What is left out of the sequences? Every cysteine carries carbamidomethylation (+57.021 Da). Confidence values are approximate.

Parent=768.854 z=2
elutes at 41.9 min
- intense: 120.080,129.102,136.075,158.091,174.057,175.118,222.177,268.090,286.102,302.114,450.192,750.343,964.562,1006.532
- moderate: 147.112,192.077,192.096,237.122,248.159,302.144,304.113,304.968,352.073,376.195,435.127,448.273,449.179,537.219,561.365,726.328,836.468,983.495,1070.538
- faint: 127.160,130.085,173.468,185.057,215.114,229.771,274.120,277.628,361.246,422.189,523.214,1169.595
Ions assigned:
m/z 136.075: imm. Y
m/z 286.102: b3-H2O
m/z 1006.532: y10-CH4SO
m/z 129.102: y1-H2O
m/z 1070.538: y10
m/z 836.468: y8
m/z 147.112: y1
m/z 448.273: y4
m/z 248.159: y2
m/z 304.113: b3
m/z 983.495: y9
m/z 561.365: y5
m/z 130.085: y1-NH3
m/z 1169.595: y11-CH4SO
m/z 361.246: y3
m/z 185.057: b2-H2O
Rank 1: DSTYSM[Oxidation]SSTLSLTK - confident
Modifications: oxidation on M6
Molecular formula: C63H105N15O27S
Monoisotopic mass: 1535.7025 Da
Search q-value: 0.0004
Neutral mass: 1535.693 Da
Stretches of unproven order: D1-T3, S7-T9

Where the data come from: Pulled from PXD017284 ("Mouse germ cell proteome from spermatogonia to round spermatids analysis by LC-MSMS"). Taxon: Mus musculus. Conditions of this sample: material: male germ cells; fraction: fraction 3. Digestion was done with trypsin. Recorded with HCD fragmentation (instrument: Q Exactive HF).